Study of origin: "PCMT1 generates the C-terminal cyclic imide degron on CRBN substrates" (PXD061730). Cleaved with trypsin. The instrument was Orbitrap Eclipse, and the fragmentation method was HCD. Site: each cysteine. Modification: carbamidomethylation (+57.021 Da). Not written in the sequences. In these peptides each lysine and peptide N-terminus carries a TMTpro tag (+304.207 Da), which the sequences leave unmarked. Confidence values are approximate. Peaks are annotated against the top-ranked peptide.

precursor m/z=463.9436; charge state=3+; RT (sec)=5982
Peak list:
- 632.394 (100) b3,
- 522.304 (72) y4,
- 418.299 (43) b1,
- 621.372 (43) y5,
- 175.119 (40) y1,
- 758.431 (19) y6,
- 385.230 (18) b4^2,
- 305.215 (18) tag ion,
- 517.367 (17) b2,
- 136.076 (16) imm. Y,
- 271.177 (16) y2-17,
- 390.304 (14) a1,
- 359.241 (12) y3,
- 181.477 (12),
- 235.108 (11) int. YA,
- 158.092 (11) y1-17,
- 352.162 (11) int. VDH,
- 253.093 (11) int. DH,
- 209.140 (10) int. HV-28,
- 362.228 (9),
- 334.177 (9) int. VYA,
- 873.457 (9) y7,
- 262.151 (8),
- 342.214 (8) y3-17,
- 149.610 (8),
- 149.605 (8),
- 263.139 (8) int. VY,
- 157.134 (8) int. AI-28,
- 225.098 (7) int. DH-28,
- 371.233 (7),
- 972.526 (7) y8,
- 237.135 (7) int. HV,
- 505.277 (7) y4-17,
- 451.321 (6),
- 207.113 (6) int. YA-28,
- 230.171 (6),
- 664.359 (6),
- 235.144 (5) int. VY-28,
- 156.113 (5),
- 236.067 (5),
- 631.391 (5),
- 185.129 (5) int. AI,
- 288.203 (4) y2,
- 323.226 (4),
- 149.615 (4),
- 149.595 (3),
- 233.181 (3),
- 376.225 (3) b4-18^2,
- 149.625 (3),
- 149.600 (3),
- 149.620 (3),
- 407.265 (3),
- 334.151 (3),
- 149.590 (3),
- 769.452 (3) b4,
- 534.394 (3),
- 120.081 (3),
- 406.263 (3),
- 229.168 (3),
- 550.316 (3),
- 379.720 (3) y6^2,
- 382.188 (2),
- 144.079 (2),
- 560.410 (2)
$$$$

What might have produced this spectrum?
LVDHVYAIR, 99%

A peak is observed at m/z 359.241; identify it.
The signal at m/z 359.241 is annotated y3: the last 3 residues (AIR), charge 1+.

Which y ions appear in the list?
y1, y2, y3, y4, y5, y6, y7 and y8.

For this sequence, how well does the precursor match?
That is an error of -0.8 ppm, since the calculated m/z is 463.9440.

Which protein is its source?
Serine/threonine-protein phosphatase 2A 65 kDa regulatory subunit A alpha isoform (PPP2R1A, P30153, Homo sapiens), residues 451 to 459 (shared; other genes: 3).